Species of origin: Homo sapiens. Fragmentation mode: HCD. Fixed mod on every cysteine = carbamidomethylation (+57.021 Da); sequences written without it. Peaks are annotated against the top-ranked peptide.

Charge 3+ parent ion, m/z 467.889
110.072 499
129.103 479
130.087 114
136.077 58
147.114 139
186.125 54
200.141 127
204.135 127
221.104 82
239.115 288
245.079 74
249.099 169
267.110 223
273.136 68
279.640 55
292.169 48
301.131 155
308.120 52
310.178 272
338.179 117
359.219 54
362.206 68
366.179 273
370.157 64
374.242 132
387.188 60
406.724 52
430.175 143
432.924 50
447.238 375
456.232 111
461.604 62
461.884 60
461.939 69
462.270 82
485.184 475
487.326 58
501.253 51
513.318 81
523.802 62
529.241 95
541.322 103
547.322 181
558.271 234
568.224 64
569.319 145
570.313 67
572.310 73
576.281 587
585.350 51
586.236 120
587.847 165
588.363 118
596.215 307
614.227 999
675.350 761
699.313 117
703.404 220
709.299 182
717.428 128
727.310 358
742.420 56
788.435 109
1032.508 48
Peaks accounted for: {"immonium H": 110.072, "y1-H2O": 129.103, "y1-NH3": 130.087, "immonium Y": 136.077, "y1": 147.114, "b2-H2O": 221.104, "b2": 239.115, "int DE": 245.079, "int EH-H2O": 249.099, "int EH": 267.110, "int HY-CO": 273.136, "y4-H2O^2": 279.640, "y2-H2O": 292.169, "int HY": 301.131, "y2": 310.178, "y5^2": 338.179, "int VEH": 366.179, "b3": 370.157, "int EHY": 430.175, "y3": 447.238, "p-H2O^3": 461.884, "b4": 485.184, "int VEHY": 529.241, "y4-H2O": 558.271, "y4": 576.281, "a5": 586.236, "b5-H2O": 596.215, "b5": 614.227, "y5": 675.350, "a6": 699.313, "b6-H2O": 709.299, "b6": 727.310, "y6": 788.435, "y8": 1032.508}
Peptide call: HTMDELVEHYK
Confidence: near certain, 99%
Close rivals: none
PTMs: none
Chemical formula: C61H92N16O20S
Theoretical neutral mass: 1400.6395 Da
Explained intensity: 75%
From protein: Cytoplasmic protein NCK2 (NCK2, O43639)
Measured neutral mass: 1400.645 Da
Order not shown by the fragments: H1-T2